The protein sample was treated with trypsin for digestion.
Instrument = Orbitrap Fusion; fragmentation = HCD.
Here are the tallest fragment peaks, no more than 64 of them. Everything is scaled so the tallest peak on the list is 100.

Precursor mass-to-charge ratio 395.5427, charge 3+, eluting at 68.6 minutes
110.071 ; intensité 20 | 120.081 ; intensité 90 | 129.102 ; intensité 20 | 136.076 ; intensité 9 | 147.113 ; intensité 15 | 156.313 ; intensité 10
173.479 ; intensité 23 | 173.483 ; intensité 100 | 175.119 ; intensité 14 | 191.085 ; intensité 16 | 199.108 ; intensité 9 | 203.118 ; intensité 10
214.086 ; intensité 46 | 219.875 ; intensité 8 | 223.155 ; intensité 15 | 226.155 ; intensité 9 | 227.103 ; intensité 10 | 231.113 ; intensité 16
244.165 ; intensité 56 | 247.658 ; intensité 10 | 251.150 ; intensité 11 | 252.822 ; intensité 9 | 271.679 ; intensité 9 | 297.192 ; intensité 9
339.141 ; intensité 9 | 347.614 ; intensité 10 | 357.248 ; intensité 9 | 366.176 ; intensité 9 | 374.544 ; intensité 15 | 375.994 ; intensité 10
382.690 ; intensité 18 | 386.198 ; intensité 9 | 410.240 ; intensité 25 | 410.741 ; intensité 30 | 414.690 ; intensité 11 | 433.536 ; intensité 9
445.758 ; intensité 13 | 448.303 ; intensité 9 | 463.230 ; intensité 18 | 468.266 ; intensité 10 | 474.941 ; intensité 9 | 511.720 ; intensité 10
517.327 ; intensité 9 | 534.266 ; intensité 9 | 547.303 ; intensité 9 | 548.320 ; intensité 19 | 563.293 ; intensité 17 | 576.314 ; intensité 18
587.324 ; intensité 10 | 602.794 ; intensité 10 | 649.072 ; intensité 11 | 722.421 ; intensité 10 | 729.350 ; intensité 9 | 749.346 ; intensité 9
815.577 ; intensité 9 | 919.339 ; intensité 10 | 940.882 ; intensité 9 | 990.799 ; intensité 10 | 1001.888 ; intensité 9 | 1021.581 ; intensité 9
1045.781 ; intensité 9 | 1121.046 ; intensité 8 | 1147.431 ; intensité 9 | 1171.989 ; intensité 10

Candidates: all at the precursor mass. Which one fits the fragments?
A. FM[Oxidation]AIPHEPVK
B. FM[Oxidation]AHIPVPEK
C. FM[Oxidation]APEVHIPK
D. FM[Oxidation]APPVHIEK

C, peptide FM[Oxidation]APEVHIPK. Matching the b and y ions to the spectrum gives 3 for A, 3 for B, 9 for C and 4 for D.

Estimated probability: 99%
Peak labels:
* 120.081 = imm. F
* 244.165 = y(2)
* 410.240 = y(7)++
* 129.102 = y(1)-H2O
* 110.071 = imm. H
* 463.230 = internal-PEVH
* 576.314 = internal-PEVHI
* 231.113 = b(2)-CH4SO
* 147.113 = y(1)
* 445.758 = y(8)++
* 414.690 = b(7)++
* 722.421 = y(6)
* 247.658 = y(4)++
* 357.248 = y(3)
* 366.176 = internal-EVH
* 226.155 = y(2)-H2O
* 297.192 = y(5)++